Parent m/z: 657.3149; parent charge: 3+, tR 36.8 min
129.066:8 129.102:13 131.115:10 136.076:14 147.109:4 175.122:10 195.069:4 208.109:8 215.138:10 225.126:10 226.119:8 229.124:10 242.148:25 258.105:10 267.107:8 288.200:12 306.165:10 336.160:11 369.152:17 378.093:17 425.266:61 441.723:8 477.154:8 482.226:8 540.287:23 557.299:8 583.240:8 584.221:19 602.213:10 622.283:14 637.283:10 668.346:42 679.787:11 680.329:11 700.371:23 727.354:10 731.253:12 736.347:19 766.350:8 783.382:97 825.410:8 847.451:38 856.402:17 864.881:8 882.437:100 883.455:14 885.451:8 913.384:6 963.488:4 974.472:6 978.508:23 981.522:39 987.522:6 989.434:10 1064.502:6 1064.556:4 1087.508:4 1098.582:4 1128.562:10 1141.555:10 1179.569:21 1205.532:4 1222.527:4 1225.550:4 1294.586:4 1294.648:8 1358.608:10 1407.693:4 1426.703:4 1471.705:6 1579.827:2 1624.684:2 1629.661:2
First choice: LQQELDDM[+15.9949]VVDQDHLR, high, 99%
Monoisotopic mass: 1968.9211 Da; Precursor error: +0.9 ppm; Bonds covered: 13 of 15; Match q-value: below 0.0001; Measured neutral mass: 1968.923 Da
Fragment matches: y1 = 175.122; b2-NH3 = 225.126; b2 = 242.148; y2 = 288.200; int. DDM[+15.9949] = 378.093; y3 = 425.266; y7^2+ = 441.723; b4-NH3 = 482.226; y4 = 540.287; y10^2+ = 622.283; y5 = 668.346; b6 = 727.354; y12^2+ = 736.347; y6-NH3 = 766.350; y6 = 783.382; y14^2+ = 864.881; y7 = 882.437; y8-H2O = 963.488; y8 = 981.522; b8 = 989.434; y9 = 1128.562; y10-CH4SO = 1179.569; y10-H2O = 1225.550; y11 = 1358.608; y12-CH4SO = 1407.693; y12 = 1471.705

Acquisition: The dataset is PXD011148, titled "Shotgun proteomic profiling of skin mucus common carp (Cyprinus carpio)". The biological material was derived from Cyprinus carpio. Conditions of this sample: material: skin mucus; treatment: Ichthyophthirius multifiliis exposure by cohabitation; time: 1 day post-exposure; group: exposed 1 day. For digestion, trypsin was used. Mass spectrometer used: TripleTOF 5600.